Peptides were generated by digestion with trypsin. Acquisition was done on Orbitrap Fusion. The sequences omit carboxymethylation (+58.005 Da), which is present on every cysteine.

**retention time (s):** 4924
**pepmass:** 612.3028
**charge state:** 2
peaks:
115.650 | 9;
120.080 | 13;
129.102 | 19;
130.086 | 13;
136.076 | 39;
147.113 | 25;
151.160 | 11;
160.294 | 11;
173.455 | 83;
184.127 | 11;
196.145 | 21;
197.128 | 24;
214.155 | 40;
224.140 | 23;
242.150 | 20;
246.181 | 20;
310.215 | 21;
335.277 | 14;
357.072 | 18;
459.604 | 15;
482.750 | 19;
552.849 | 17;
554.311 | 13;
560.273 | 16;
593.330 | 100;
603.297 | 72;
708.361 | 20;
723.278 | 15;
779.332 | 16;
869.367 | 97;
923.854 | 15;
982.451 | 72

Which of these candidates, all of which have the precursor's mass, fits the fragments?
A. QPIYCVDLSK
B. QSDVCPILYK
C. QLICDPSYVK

It's C: QLICDPSYVK. Count of matched b and y ions: 1 for A, 1 for B and 7 for C.

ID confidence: 0.99
Ion assignments: 129.102 [y1-H2O], 130.086 [y1-NH3], 136.076 [immonium Y], 147.113 [y1], 214.155 [a2], 224.140 [b2-H2O], 242.150 [b2], 246.181 [y2], 593.330 [y5], 603.297 [p-H2O^2], 708.361 [y6], 869.367 [y7], 982.451 [y8]